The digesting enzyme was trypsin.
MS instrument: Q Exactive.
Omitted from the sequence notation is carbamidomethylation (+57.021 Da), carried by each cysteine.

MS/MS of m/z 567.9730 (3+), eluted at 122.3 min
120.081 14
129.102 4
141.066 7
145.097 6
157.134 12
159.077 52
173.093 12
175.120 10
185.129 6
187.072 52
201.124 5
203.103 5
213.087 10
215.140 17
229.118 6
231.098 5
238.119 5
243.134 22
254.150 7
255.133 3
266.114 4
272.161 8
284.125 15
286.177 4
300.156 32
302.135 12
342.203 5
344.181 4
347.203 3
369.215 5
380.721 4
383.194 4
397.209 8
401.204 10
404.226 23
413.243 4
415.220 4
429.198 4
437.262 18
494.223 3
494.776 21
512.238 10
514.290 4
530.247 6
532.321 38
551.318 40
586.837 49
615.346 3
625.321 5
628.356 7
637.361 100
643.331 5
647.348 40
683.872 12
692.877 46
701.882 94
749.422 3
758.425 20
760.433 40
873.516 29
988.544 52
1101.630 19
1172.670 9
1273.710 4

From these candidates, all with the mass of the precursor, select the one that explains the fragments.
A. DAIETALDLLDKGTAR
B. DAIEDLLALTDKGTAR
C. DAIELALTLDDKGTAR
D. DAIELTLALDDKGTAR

Answer A: DAIETALDLLDKGTAR. Matched b and y ions by option: 23 for A, 12 for B, 12 for C and 13 for D.

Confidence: very strong
Labelled peaks: 145.097 is int TA-CO; 157.134 is int AI-CO; 159.077 is a2; 173.093 is int TA; 175.120 is y1; 185.129 is int AI; 187.072 is b2; 201.124 is int LD-CO; 203.103 is int ET-CO; 213.087 is int ET-H2O; 215.140 is int IE-CO; 229.118 is int LD; 231.098 is int ET; 243.134 is int IE; 272.161 is a3; 284.125 is int ETA-H2O; 286.177 is int TAL; 300.156 is b3; 302.135 is int ETA; 342.203 is int LDL; 344.181 is int IET; 347.203 is y3; 380.721 is y7++; 401.204 is a4; 404.226 is y4; 413.243 is int ALDL; 415.220 is int AIET; 429.198 is b4; 437.262 is y8++; 494.776 is y9++; 512.238 is b5-H2O; 530.247 is b5; 532.321 is y5; 551.318 is y10++; 586.837 is y11++; 628.356 is y12-H2O++; 637.361 is y12++; 647.348 is y6; 692.877 is y13-H2O++; 701.882 is y13++; 749.422 is y14-H2O++; 758.425 is y14++; 760.433 is y7; 873.516 is y8; 988.544 is y9; 1101.630 is y10; 1172.670 is y11; 1273.710 is y12